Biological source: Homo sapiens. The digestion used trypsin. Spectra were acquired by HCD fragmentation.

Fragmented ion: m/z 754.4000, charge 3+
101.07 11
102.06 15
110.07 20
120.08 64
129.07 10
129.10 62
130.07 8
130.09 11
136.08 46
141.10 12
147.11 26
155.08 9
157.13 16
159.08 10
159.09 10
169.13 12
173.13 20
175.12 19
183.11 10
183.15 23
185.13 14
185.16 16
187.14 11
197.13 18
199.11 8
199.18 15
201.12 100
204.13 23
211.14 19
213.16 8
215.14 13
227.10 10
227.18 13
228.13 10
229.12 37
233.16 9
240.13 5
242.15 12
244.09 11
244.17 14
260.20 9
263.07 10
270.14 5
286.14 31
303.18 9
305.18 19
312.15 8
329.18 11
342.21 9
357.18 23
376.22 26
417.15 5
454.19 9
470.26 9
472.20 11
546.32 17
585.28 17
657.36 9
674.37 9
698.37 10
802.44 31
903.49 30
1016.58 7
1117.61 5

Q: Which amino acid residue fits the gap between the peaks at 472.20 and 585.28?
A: The interval measures 113.08 and matches leucine or isoleucine (L/I), residue mass 113.08.

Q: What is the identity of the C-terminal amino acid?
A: It is lysine (K).

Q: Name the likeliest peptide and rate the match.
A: DLGADIILDM[+15.9949]ATLTGAQGIATGK
Estimated confidence: highly likely, 90%

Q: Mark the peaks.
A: y1 +K 147.11, y2 +G 204.13, y3 +T 305.18, y4 +A 376.22, y6 +GI 546.32, y7 +Q 674.37, y9 +GA 802.44, y10 +T 903.49, y11 +L 1016.58, y12 +T 1117.61, b2 +DL 229.12, b3 +G 286.14, b4 +A 357.18, b5 +D 472.20, b6 +I 585.28, b7 +I 698.37, y1-H2O 129.10, y1-NH3 130.09, y7-NH3 657.36, y7-NH3++ 329.18, b5-H2O 454.19, a2 201.12, internal-GA 129.07, internal-IA-CO 157.13, internal-TG 159.08, internal-IA 185.13, internal-TL-CO 187.14, internal-TL-H2O 197.13, internal-II-CO 199.18, internal-TL 215.14, internal-II 227.18, internal-LGA 242.15, internal-GAD 244.09, internal-DM[+15.9949] 263.07, immonium Q 101.07

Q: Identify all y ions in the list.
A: y1, y2, y3, y4, y6, y7, y9, y10, y11 and y12.

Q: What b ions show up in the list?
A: b2, b3, b4, b5, b6 and b7.

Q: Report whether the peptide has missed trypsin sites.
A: Zero missed sites.